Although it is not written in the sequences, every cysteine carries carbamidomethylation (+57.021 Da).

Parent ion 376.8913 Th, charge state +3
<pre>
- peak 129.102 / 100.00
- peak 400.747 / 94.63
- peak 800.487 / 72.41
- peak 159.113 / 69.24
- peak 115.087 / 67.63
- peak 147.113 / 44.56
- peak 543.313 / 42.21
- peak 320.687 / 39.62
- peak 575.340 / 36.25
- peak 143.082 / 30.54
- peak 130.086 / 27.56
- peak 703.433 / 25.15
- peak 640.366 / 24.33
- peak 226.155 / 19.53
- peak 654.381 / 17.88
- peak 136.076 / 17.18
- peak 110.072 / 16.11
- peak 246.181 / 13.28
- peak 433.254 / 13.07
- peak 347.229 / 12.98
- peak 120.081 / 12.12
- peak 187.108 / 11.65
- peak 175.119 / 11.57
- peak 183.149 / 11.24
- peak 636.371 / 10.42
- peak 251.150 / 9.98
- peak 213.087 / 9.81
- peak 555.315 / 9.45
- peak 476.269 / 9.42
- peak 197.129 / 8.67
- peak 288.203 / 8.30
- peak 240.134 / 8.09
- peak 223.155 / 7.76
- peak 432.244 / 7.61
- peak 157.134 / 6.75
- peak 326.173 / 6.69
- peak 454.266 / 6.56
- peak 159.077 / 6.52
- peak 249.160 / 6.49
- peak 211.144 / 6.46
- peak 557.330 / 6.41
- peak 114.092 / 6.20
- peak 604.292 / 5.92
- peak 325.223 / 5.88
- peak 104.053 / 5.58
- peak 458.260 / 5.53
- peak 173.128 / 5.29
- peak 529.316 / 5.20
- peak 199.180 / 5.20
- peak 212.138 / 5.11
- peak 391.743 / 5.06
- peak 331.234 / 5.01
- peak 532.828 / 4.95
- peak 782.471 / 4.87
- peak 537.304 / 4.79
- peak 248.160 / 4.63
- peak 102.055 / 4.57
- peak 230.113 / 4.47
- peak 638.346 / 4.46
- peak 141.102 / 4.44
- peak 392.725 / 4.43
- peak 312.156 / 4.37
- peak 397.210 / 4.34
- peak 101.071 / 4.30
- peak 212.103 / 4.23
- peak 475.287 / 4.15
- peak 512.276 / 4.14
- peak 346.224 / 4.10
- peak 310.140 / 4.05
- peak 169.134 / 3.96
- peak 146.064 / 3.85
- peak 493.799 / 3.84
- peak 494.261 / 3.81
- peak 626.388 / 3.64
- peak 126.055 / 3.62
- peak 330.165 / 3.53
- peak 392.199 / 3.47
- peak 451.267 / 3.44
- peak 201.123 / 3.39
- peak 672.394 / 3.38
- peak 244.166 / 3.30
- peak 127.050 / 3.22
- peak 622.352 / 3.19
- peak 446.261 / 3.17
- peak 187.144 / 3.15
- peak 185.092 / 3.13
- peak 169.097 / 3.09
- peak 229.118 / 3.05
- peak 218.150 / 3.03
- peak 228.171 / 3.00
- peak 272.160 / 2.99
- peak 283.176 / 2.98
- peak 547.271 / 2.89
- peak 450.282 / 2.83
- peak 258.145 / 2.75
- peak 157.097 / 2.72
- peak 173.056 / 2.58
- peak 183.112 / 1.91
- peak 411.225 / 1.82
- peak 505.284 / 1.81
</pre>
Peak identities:
ion	m/z
y1-H2O	129.102
y7²⁺	400.747
y7	800.487
SV-CO internal	159.113
a2	115.087
y1	147.113
y5	575.340
b2	143.082
y1-NH3	130.086
y6	703.433
PK internal	226.155
PKVETV internal	654.381
y2	246.181
y3	347.229
SV internal	187.108
b7-NH3	636.371
PKVET internal	555.315
y4	476.269
VP internal	197.129
ASV-H2O internal	240.134
PKVE internal	454.266
AS internal	159.077
y5-H2O	557.330
VPK internal	325.223
y4-H2O	458.260
TV-CO internal	173.128
y10²⁺	529.316
y7-H2O²⁺	391.743
y7-H2O	782.471
b6-NH3	537.304
E immonium	102.055
b3	230.113
VET-H2O internal	312.156
b3-H2O	212.103
VP-CO internal	169.134
y9²⁺	493.799
VET internal	330.165
TV internal	201.123
SV-H2O internal	169.097
VE internal	229.118
y2-H2O	228.171
y8²⁺	450.282
ASV internal	258.145
TV-H2O internal	183.112
ID: AASVPKVETVK
Match confidence: very high
Modifications: none
Molecular formula: C50H89N13O16
Monoisotopic mass: 1127.6550 Da
Precursor error: -2.6 ppm
Cleavages seen: 10 of 10
From protein: Eukaryotic translation initiation factor 5 (EIF5, P55010)
Location: 408-418
Species: Homo sapiens
Precursor neutral mass: 1127.652 Da

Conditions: Species sampled: Homo sapiens. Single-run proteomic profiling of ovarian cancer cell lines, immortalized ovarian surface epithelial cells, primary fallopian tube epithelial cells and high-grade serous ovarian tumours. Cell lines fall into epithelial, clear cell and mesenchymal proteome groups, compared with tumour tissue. Experimental condition: material: cell line; strain: PEO1. Protein cleavage by trypsin. MS2 fragmentation method: HCD.